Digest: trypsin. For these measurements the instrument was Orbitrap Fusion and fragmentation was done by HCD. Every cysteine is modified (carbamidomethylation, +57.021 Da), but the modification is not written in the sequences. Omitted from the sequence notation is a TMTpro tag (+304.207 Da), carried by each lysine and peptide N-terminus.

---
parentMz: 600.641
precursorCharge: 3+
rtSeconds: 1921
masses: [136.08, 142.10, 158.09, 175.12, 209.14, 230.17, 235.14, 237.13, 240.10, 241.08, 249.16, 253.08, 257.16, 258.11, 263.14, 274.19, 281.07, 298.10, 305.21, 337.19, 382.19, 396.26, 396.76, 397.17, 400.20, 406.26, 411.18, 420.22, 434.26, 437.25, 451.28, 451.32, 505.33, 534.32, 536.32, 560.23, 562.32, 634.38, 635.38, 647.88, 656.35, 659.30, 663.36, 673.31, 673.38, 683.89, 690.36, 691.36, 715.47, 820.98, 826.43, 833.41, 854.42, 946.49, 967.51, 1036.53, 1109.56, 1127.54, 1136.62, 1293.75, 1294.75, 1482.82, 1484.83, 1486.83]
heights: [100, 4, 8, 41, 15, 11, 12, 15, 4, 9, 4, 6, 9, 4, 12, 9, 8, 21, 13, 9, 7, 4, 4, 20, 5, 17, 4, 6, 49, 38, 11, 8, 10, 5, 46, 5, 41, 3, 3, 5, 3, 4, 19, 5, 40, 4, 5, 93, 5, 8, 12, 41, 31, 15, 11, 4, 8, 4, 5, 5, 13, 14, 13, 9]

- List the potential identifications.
  - EQEYLCHVYVR	confident

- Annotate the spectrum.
  136.08 Imm-Y
158.09 y1-NH3+
175.12 y1+
209.14 internal HV-CO
235.14 internal VY-CO
237.13 internal HV
240.10 internal QE-H2O
257.16 y2-NH3+
258.11 internal QE
263.14 internal VY
274.19 y2+
298.10 internal CH
305.21 tag ion
337.19 y5++
397.17 internal CHV
400.20 internal HVY
406.26 a1+
411.18 internal LCH
420.22 y3-NH3+
434.26 b1+
437.25 y3+
534.32 a2+
536.32 y4+
560.23 internal CHVY
562.32 b2+
656.35 y5-NH3+
663.36 a3+
673.38 y5+
691.36 b3+
826.43 a4+
833.41 y6+
854.42 b4+
946.49 y7+
967.51 b5+
1109.56 y8+
1127.54 b6+

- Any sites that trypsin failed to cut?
  Zero.

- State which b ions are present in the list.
  b1, b2, b3, b4, b5 and b6.

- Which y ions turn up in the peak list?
  y1, y2, y3, y4, y5, y6, y7 and y8.